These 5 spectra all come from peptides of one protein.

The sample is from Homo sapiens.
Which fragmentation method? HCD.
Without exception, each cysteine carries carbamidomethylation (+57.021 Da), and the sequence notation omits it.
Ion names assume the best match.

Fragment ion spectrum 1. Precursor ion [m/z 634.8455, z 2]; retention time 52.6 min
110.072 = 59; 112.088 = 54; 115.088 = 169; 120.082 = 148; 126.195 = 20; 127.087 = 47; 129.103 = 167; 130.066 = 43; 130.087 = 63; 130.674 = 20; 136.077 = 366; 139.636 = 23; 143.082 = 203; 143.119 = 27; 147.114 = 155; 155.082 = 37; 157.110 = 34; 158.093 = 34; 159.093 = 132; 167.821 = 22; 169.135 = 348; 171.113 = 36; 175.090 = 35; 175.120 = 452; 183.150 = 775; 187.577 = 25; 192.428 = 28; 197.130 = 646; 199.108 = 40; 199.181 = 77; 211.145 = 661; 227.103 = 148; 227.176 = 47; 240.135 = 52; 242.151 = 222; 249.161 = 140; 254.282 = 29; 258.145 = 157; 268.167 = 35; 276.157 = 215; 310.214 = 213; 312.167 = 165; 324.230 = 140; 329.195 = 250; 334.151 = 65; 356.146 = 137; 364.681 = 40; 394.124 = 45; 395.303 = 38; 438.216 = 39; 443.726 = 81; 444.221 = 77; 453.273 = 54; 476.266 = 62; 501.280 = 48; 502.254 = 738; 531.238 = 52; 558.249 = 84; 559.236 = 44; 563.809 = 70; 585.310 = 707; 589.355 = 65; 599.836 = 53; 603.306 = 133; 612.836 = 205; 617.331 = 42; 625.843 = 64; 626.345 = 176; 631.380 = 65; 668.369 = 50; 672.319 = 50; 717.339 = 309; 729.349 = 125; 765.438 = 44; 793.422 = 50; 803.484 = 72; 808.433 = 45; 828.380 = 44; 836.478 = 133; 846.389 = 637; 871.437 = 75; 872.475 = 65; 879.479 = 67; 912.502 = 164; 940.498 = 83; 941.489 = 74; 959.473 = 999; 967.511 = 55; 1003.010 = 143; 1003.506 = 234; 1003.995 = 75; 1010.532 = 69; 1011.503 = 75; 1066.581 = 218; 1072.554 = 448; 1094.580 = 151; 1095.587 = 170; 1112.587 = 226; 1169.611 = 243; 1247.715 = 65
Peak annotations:
y(1)-H2O: 129.103
y(1)-NH3: 130.087
y(1): 147.114
a(2): 169.135
internal TP-CO: 171.113
internal PI-CO: 183.150
b(2): 197.130
internal TP: 199.108
internal II-CO: 199.181
internal PI: 211.145
internal PE: 227.103
internal II: 227.176
y(2)-H2O: 258.145
y(2): 276.157
b(3): 310.214
internal PII: 324.230
internal PEE: 356.146
internal PIIE: 453.273
y(4): 502.254
y(10)(2+): 585.310
y(5): 603.306
precursor-H2O(2+): 625.843
internal PIIENT: 668.369
y(6): 717.339
y(7)-H2O: 828.380
y(7): 846.389
y(8): 959.473
y(9): 1072.554
y(10): 1169.611
What it could be:
- VPIIENTPEEK 99%

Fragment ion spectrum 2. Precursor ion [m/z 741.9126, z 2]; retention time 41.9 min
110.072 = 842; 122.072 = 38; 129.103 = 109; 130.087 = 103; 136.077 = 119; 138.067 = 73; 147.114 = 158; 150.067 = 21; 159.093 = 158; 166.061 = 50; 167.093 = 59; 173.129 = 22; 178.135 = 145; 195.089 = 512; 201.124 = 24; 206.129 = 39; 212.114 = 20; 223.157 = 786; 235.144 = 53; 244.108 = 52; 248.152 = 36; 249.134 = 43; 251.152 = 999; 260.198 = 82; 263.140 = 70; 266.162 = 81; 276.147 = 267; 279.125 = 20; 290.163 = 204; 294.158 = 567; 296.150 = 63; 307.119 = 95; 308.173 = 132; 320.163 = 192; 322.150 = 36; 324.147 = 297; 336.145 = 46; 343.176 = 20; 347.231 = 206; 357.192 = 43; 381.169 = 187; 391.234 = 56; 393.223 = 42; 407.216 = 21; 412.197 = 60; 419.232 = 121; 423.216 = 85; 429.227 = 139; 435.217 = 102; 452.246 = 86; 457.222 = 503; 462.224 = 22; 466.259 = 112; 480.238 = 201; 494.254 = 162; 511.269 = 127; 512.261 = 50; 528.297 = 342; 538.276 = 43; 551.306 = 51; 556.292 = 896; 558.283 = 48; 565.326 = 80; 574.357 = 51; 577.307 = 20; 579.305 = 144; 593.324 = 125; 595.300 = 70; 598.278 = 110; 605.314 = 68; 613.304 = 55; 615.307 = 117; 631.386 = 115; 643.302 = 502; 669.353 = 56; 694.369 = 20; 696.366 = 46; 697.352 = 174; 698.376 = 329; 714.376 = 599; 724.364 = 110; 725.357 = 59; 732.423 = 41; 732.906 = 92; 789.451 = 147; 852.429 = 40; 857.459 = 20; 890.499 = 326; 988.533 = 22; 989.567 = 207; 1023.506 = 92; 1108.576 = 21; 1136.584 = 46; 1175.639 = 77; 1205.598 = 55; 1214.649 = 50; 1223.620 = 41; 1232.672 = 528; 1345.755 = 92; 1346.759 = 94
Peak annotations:
imm. H: 110.072
y(1)-H2O: 129.103
y(1)-NH3: 130.087
y(1): 147.114
imm. W: 159.093
a(2): 223.157
b(2): 251.152
y(2): 260.198
b(3)-H2O: 290.163
b(3): 308.173
internal GWV: 343.176
y(3): 347.231
internal LGW: 357.192
a(4): 466.259
b(4): 494.254
b(11)(2+): 512.261
a(5): 565.326
y(6): 574.357
b(5): 593.324
y(7): 631.386
b(6): 694.369
y(8): 732.423
precursor-H2O(2+): 732.906
y(9): 789.451
y(10): 890.499
y(11): 989.567
b(11): 1023.506
b(12): 1136.584
y(12): 1175.639
y(13)-H2O: 1214.649
b(13): 1223.620
y(13): 1232.672
y(14): 1345.755
y(14)+i: 1346.759
What it could be:
- HLGWVTGTGGGISLK 99%

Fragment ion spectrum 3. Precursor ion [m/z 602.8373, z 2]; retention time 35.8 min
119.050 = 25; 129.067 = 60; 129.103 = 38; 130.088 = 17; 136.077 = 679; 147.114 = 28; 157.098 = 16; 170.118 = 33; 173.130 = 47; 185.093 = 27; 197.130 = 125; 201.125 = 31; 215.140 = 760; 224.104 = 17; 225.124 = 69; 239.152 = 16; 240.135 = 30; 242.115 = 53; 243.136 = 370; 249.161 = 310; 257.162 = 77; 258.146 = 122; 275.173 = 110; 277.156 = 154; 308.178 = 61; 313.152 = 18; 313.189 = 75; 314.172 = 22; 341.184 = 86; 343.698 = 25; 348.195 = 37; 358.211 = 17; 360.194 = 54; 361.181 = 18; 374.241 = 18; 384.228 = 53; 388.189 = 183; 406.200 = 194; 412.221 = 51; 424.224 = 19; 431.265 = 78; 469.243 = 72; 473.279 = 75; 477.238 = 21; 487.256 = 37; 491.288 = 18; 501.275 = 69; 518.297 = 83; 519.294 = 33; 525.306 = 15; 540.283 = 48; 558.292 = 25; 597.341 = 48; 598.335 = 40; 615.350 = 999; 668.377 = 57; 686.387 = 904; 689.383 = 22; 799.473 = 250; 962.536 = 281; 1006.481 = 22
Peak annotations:
y(1)-H2O: 129.103
y(1)-NH3: 130.088
imm. Y: 136.077
y(1): 147.114
internal GV: 157.098
internal PS: 185.093
a(2): 215.140
internal PSG-H2O: 224.104
b(2)-H2O: 225.124
internal PSG: 242.115
b(2): 243.136
internal IY-CO: 249.161
y(2)-H2O: 257.162
y(2)-NH3: 258.146
y(2): 275.173
internal IY: 277.156
y(6)(2+): 308.178
internal APSG: 313.152
internal PSGV: 341.184
y(7)(2+): 343.698
internal YIA: 348.195
y(3): 374.241
b(3)-H2O: 388.189
b(3): 406.200
y(4): 431.265
internal PSGVQ: 469.243
b(4)-H2O: 501.275
y(5): 518.297
y(6)-H2O: 597.341
y(6): 615.350
y(7)-H2O: 668.377
y(7): 686.387
y(8): 799.473
y(9): 962.536
What it could be:
- EIYIAPSGVQK 99%

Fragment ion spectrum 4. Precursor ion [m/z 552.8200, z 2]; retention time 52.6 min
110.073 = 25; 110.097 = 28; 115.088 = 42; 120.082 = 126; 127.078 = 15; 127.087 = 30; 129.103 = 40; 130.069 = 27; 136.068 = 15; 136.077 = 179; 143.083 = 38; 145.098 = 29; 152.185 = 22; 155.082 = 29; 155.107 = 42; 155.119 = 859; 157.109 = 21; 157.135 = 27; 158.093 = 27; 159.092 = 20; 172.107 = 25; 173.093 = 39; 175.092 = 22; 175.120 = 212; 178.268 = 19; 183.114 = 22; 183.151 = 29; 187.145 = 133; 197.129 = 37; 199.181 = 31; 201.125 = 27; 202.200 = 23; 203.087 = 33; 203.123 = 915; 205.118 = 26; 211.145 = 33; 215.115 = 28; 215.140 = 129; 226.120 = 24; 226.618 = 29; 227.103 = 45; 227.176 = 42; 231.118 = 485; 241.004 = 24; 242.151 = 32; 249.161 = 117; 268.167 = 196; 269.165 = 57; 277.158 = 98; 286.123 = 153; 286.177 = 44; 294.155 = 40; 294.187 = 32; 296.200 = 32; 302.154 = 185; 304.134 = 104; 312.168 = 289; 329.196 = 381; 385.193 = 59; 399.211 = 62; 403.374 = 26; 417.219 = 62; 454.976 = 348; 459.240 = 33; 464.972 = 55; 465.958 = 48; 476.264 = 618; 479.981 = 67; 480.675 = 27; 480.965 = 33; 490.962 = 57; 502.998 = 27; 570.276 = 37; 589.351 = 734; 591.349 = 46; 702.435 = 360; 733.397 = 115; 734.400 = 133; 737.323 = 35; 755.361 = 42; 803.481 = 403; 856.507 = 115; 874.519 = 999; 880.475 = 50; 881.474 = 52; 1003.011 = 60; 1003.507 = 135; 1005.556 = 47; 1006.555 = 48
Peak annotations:
imm. F: 120.082
internal PG-CO: 127.087
internal AT-CO: 145.098
internal PG: 155.082
y(1)-H2O: 157.109
y(1)-NH3: 158.093
internal AT: 173.093
internal MA-CO: 175.092
y(1): 175.120
internal TL-CO: 187.145
internal TL-H2O: 197.129
internal LL-CO: 199.181
internal MA: 203.087
a(2): 203.123
y(2)-NH3: 215.115
internal TL: 215.140
internal LL: 227.176
b(2): 231.118
internal ATL-H2O: 268.167
internal MAT-H2O: 286.123
internal ATL: 286.177
b(3): 302.154
internal MAT: 304.134
y(3)-NH3: 312.168
y(3): 329.196
b(4)-H2O: 385.193
internal MATL: 417.219
y(4)-NH3: 459.240
y(4): 476.264
y(5): 589.351
y(6): 702.435
y(7): 803.481
y(8)-H2O: 856.507
y(8): 874.519
y(9): 1005.556
y(9)+i: 1006.555
What it could be:
- VMATLLFPGR 99%

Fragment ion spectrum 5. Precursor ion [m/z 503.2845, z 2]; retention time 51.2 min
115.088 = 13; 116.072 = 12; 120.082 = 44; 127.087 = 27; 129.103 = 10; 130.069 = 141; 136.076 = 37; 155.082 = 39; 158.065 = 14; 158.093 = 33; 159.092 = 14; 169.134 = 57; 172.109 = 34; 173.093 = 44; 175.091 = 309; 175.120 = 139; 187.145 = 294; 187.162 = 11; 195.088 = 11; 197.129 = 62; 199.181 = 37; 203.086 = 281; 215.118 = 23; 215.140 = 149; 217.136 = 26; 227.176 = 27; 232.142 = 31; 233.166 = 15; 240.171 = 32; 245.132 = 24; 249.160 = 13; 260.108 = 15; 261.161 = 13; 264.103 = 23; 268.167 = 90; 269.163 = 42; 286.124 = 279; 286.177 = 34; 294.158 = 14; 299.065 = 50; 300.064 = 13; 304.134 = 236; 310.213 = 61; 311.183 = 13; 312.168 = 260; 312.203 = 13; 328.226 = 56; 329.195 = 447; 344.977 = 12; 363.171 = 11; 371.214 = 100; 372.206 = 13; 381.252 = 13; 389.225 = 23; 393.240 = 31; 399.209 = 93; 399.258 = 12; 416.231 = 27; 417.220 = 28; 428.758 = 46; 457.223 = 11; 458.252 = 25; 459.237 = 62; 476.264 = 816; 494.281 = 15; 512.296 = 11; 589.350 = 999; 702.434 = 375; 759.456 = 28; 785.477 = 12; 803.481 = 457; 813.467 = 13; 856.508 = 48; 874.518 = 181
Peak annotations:
imm. F: 120.082
internal PG-CO: 127.087
internal PG: 155.082
y(1)-NH3: 158.093
internal AT: 173.093
a(2): 175.091
y(1): 175.120
internal TL-CO: 187.145
internal TL-H2O: 197.129
internal LL-CO: 199.181
b(2): 203.086
y(2)-NH3: 215.118
internal TL: 215.140
internal FP-CO: 217.136
internal LL: 227.176
y(2): 232.142
internal LF-CO: 233.166
internal FP: 245.132
internal LF: 261.161
internal ATL-H2O: 268.167
b(3)-H2O: 286.124
internal ATL: 286.177
b(3): 304.134
internal TLL-H2O: 310.213
y(3)-H2O: 311.183
y(3)-NH3: 312.168
internal TLL: 328.226
y(3): 329.195
a(4): 389.225
y(7)-H2O(2+): 393.240
b(4)-H2O: 399.209
b(4): 417.220
y(8)-H2O(2+): 428.758
y(4)-H2O: 458.252
y(4)-NH3: 459.237
y(4): 476.264
precursor-H2O(2+): 494.281
b(5)-H2O: 512.296
y(5): 589.350
y(6): 702.434
y(7)-H2O: 785.477
y(7): 803.481
y(8)-H2O: 856.508
y(8): 874.518
What it could be:
- MATLLFPGR 99%

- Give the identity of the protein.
  Methylthioribulose-1-phosphate dehydratase (APIP, Q96GX9).

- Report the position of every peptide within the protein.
  HLGWVTGTGGGISLK (37-51), EIYIAPSGVQK (55-65), VMATLLFPGR (122-131), MATLLFPGR (123-131), VPIIENTPEEK (161-171).

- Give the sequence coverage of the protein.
  Sequence coverage is 19% (47 of 242 residues).